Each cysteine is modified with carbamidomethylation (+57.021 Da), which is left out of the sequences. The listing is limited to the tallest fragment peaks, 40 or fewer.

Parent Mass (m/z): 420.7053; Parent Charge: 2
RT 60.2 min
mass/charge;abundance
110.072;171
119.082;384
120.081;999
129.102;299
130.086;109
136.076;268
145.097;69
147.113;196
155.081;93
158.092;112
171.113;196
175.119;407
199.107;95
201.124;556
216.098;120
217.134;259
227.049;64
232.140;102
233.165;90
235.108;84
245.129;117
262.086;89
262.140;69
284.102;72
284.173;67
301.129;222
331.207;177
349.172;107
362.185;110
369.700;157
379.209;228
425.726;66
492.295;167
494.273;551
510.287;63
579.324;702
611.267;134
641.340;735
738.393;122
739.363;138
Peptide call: TCSLFGR [50%] / TCSIFGR [50%]
I/L variants: identical fragment masses.
Explained peaks for the first candidate: y(1) = 175.119; y(2) = 232.140; y(3) = 379.209; y(4) = 492.295; y(5) = 579.324; y(6) = 739.363; b(2) = 262.086; y(1)-NH3 = 158.092; y(3)-NH3 = 362.185; immonium F = 120.081

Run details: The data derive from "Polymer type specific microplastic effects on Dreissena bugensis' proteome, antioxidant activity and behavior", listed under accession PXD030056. Organism(s): Dreissena rostriformis bugensis. The sample: material: digestive gland. Digestion enzyme: trypsin. The measurements were made on Q Exactive HF-X.